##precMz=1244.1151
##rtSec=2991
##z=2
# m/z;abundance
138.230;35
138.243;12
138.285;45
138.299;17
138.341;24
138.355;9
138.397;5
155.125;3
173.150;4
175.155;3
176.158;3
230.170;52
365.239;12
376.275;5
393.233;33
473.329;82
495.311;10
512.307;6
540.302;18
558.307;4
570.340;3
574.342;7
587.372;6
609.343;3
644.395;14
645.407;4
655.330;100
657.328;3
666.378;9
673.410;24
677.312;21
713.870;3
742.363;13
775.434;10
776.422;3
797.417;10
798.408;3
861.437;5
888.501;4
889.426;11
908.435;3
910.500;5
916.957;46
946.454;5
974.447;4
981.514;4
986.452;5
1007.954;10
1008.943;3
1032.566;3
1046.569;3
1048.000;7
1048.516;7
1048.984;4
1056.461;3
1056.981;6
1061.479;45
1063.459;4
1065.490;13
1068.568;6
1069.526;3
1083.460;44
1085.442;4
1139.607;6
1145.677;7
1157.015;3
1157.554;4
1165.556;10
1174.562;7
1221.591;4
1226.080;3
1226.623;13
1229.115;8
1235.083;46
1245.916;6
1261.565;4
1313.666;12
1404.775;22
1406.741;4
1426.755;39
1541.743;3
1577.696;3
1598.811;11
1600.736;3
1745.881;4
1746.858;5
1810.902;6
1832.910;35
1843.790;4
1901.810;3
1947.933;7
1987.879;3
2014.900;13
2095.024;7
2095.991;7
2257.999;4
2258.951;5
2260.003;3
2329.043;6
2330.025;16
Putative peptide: not identified
Precursor neutral mass: 2486.216 Da

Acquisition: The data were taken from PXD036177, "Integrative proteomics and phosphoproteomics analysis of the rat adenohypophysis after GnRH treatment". Species: Rattus norvegicus. Sample details: material: adenohypophysis; multiplexed conditions: negative control and GnRH (gonadorelin) treated. Digestion protease: trypsin. Instrument used: Q Exactive HF. Fragmentation used: HCD.